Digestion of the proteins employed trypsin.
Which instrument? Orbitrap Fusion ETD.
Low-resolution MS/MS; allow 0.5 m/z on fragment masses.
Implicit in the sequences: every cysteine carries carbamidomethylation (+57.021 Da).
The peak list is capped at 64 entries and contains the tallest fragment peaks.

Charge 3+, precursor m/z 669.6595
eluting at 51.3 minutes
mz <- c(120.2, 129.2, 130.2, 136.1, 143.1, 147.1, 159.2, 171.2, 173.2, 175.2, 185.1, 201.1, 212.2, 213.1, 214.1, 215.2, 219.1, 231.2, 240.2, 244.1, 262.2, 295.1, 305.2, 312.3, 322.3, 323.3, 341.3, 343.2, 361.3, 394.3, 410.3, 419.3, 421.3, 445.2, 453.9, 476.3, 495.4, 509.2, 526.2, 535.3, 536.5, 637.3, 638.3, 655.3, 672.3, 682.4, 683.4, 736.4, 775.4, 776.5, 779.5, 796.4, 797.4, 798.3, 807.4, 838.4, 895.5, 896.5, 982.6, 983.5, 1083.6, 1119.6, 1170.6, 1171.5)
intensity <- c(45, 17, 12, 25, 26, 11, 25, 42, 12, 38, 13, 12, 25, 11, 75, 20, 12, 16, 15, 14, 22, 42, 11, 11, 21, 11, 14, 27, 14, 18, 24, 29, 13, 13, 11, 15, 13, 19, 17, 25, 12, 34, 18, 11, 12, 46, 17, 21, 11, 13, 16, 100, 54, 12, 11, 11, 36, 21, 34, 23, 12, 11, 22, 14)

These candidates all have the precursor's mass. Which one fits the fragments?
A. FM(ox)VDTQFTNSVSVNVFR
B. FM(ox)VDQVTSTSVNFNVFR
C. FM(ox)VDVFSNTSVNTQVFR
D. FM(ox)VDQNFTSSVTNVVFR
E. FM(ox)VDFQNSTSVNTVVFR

The answer is B, FM(ox)VDQVTSTSVNFNVFR. b and y ions with a match: 11 for A, 17 for B, 8 for C, 8 for D and 7 for E.

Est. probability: 0.99
Matched peaks:
ion	m/z
y6	796.4
y6 isotope	797.4
y5	682.4
imm F	120.2
b2	295.1
y1	175.2
y7	895.5
y8	982.6
b5	637.3
y4	535.3
y8 isotope	983.5
y10	1170.6
b6	736.4
y7 isotope	896.5
y2	322.3
b4	509.2
b5 isotope	638.3
b3	394.3
y5 isotope	683.4
y6-NH3	779.5
y10 isotope	1171.5
y3	421.3
y4 isotope	536.5
y9	1083.6
y14++	807.4
b8-H2O++	453.9
y2-NH3	305.2